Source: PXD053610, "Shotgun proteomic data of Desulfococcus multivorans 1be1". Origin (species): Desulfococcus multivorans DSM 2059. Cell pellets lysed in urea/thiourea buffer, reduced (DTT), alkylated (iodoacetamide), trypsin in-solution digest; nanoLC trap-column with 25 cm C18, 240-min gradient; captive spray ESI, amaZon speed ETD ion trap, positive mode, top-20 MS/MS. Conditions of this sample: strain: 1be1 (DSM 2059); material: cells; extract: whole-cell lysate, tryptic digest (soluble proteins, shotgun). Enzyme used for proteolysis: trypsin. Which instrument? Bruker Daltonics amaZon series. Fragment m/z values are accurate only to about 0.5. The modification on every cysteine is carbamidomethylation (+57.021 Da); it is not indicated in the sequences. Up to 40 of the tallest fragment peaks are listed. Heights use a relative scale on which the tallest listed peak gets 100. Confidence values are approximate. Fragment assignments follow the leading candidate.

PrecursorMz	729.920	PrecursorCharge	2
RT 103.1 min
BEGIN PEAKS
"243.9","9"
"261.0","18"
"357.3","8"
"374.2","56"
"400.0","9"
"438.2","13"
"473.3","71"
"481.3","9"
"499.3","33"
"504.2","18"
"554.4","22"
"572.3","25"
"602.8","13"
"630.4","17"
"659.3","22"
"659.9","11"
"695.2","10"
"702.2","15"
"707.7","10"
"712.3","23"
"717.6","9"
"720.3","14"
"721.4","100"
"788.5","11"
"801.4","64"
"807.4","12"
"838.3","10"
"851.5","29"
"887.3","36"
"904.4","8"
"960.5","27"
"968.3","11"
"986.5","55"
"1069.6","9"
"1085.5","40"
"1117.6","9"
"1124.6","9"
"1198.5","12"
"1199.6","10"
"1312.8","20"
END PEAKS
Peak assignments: y2 261.0 | y3-NH3 357.3 | y3 374.2 | y4 473.3 | b6-H2O 481.3 | b6 499.3 | y5 572.3 | y11++ 602.8 | b7 659.3 | b8 788.5 | b9 887.3 | y8 960.5 | b10 986.5 | b11 1085.5 | b12 1198.5 | b12 isotope 1199.6
Leading candidate: AALSGVCEVVVLNK
Probability correct: 99%
Alternative assignments: -
PTMs: only the fixed ones
Monoisotopic mass: 1457.7912 Da
Matched intensity: 49%
Bond coverage: 8 of 13
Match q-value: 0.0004
From protein: Beta-lactamase domain protein (dsmv_3776, S7U5P5)
Residues: 195-208
Organism: Desulfococcus multivorans
Order not fixed by the main ion series: A1-L3, S4-V6, N13-K14